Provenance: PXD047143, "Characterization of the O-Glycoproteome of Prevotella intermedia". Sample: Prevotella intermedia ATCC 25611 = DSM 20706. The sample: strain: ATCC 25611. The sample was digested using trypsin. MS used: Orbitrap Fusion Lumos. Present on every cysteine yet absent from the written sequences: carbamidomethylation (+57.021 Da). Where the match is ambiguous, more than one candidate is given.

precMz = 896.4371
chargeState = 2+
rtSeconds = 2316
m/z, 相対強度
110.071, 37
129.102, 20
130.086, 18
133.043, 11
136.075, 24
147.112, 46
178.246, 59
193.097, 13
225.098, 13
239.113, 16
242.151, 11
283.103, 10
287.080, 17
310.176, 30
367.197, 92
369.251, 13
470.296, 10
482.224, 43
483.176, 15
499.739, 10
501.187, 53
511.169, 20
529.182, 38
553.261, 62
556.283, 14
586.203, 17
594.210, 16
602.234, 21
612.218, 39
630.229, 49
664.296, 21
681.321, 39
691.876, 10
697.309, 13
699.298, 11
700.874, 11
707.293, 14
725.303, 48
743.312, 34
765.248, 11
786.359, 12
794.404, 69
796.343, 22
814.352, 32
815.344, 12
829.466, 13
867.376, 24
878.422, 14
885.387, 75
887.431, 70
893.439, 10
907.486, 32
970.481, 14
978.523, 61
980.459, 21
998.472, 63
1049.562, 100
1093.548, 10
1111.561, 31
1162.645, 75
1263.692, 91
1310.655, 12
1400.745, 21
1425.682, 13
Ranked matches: {"GSCSHTLAAILQADGYK": "secure"}
Modified residues: only the fixed ones
Calculated monoisotopic mass: 1790.8621 Da
Error: -1.4 ppm
Bonds covered: 13 of 16
Neutral mass: 1790.860 Da
What each peak is:
  147.112 y1
  310.176 y2
  367.197 y3
  482.224 y4
  553.261 y5
  681.321 y6
  794.404 y7
  907.486 y8
  978.523 y9
  1049.562 y10
  1162.645 y11
  1263.692 y12
  1400.745 y13
  700.874 y13^2+
  529.182 b5
  630.229 b6
  743.312 b7
  814.352 b8
  885.387 b9
  998.472 b10
  499.739 b10^2+
  1111.561 b11
  556.283 b11^2+
  1310.655 b13
  1425.682 b14
  129.102 y1-18
  130.086 y1-17
  664.296 y6-17
  691.876 y13-18^2+
  287.080 b3-18
  511.169 b5-18
  612.218 b6-18
  725.303 b7-18
  796.343 b8-18
  867.376 b9-18
  980.459 b10-18
  1093.548 b11-18
  501.187 a5
  602.234 a6
  786.359 a8
  970.481 a10
  887.431 p-18^2+
  225.098 internal SH
  239.113 internal HT
  242.151 internal LQ
  369.251 internal LAAI
  110.071 imm(H)
  133.043 imm(C(cam))
  136.075 imm(Y)